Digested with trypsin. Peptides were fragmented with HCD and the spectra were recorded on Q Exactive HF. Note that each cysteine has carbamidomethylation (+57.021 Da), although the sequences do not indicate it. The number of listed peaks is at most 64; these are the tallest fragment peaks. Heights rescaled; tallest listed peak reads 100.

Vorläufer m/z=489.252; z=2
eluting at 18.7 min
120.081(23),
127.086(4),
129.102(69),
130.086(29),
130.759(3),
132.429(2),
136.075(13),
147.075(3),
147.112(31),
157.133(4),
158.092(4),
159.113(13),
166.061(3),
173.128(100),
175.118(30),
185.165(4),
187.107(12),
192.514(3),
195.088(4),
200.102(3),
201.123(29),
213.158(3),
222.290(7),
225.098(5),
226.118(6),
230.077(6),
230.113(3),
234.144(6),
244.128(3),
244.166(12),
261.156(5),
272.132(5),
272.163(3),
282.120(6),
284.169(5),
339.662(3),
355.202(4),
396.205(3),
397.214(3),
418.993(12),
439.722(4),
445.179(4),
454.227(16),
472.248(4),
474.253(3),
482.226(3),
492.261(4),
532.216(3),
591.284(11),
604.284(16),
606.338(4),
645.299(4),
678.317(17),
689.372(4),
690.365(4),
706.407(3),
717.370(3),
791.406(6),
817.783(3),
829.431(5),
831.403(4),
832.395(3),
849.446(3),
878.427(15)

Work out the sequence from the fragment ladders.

The precursor at m/z 489.252, charge 2+, has a neutral mass of 976.489 Da.

y ladder, starting at 19.018 for water plus a proton, read from the C-terminus:
y1 147.112: +128.094 = K
y2 234.144: +87.032 = S
y4 454.227: +220.083 = tentatively G + Y, order unknown
y5 591.284: +137.057 = H
y6 678.317: +87.033 = S
y7 791.406: +113.089 = L/I
y8 878.427: +87.021 = S
From the final y ion to the whole peptide (MH+): 99.07 = V

Reading from the N-terminal end, the b series starts at a proton (1.007):
b2 187.107: +186.100 = tentatively S + V, order unknown
b 831.403: +644.296 = unidentified residues
Taking water and the last b ion from MH+ leaves 128.08 = K

The steps fix VSLSH(220.083 Da)SK, where a mass stands for residues that they leave open. Leu and Ile weigh the same, so both are written L.

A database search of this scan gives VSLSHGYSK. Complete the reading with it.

220.083 = GY (calculated 220.085)
Peptide mass: 976.498 Da (calculated).

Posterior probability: 0.99
Peaks accounted for: 129.102 [y1-H2O], 147.112 [y1], 130.086 [y1-NH3], 678.317 [y6], 454.227 [y4], 878.427 [y8], 136.075 [Imm-Y], 159.113 [a2], 187.107 [b2], 591.284 [y5], 234.144 [y2], 791.406 [y7], 282.120 [SHG internal], 445.179 [SHGY internal], 831.403 [b8], 439.722 [y8^2], 339.662 [y6^2], 396.205 [y7^2]